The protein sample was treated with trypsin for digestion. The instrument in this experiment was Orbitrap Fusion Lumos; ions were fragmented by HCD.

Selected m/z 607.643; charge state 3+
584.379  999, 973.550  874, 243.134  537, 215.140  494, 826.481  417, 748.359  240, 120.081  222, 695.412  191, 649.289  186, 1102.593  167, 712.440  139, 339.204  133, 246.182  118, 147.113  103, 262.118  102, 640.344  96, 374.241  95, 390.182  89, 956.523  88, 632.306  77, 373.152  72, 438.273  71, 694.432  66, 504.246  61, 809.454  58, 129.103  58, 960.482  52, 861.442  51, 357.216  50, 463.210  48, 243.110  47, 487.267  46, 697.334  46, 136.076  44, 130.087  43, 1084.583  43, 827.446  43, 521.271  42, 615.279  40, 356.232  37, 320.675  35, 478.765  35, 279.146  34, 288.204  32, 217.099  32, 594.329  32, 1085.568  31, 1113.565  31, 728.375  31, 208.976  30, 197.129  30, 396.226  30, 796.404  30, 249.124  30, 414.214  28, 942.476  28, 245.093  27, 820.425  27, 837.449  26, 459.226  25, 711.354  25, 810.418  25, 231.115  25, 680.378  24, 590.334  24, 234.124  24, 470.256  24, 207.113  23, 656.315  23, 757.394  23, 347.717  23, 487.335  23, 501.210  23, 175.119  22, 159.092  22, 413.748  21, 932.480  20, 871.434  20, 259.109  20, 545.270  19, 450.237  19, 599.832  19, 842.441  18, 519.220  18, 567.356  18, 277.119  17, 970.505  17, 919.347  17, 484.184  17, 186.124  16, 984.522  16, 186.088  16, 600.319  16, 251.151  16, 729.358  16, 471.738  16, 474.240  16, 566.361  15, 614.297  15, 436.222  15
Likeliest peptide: DTGKPIYNAIVWQC[+57.0215]R
Posterior probability: 0.90
Modified residues: carbamidomethylation on C14
Formula: C81H125N23O23S
Theoretical neutral mass: 1819.9039 Da
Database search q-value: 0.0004
Precursor neutral mass: 1819.907 Da
Order taken from the database: D1-N8, Q13-C14
Matched peaks:
ion	m/z
y1	175.119
y3	463.210
y4	649.289
y5	748.359
y6	861.442
y7	932.480
b9	960.482
b6-H2O	594.329
b7-H2O	757.394
b8-H2O	871.434
b8-H2O++	436.222
b9-H2O	942.476
b9-H2O++	471.738
Imm-Y	136.076
Imm-W	159.092